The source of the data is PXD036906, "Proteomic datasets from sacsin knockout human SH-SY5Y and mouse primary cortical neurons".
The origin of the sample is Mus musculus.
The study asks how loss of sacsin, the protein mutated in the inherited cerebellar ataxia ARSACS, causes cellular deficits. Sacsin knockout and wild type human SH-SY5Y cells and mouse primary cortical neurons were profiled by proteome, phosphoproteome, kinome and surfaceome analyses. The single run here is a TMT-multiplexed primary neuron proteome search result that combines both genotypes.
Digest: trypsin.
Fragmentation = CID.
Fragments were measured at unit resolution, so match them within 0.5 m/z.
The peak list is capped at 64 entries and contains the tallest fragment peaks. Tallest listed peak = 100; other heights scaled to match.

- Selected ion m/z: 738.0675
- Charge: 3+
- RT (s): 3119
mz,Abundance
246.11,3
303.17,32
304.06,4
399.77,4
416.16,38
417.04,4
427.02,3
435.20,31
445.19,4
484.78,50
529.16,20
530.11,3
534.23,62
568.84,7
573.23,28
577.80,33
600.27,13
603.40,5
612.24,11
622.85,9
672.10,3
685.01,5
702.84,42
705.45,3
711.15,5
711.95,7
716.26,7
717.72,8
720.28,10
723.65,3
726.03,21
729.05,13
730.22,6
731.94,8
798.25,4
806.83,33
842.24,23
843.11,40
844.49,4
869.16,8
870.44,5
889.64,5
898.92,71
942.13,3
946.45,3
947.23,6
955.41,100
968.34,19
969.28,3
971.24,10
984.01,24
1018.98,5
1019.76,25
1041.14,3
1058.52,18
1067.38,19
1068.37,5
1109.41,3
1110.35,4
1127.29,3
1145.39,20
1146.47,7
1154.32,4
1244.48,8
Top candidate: [+229.1629]-GSAQPQAVVSSQNEALLGAR (confidence 99%)
Modifications: a TMT 6/10/11-plex tag on the N-terminus
Precursor error: -0.2 ppm
Backbone bonds with an ion: 15 of 19
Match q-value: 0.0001
From protein: Armadillo repeat containing, X-linked 4 (Armcx4, E9PWM3)
Position in protein: 865-884
Measured neutral mass: 2211.181 Da
Residues whose order the peaks leave open: G1-A3, Q4-Q6
Identified fragments: 246.11 = y2 +AR, 303.17 = y3 +G, 416.16 = y4 +L, 529.16 = y5 +L, 600.27 = y6 +A, 729.05 = y7 +E, 843.11 = y8 +N, 971.24 = y9 +Q, 1058.52 = y10 +S, 1145.39 = y11 +S, 1244.48 = y12 +V, 622.85 = y12++, 672.10 = y13++ +V, 445.19 = b3 +[+229.1629]-GSA, 798.25 = b6 +QPQ, 869.16 = b7 +A, 435.20 = b7++, 968.34 = b8 +V, 484.78 = b8++, 1067.38 = b9 +V, 534.23 = b9++, 1154.32 = b10 +S, 577.80 = b10++, 806.83 = b14++, 842.24 = b15++ +A, 898.92 = b16++ +L, 955.41 = b17++ +L, 984.01 = b18++ +G, 1019.76 = b19++ +A, 711.15 = y7-H2O, 427.02 = b3-H2O, 612.24 = b11-H2O++, 946.45 = b17-H2O++, 573.23 = b4 or y11++, 731.94 = parent-H2O+++, 530.11 = y5 iso1, 730.22 = y7 iso1, 969.28 = b8 iso1, 1068.37 = b9 iso1, 1146.47 = y11 iso1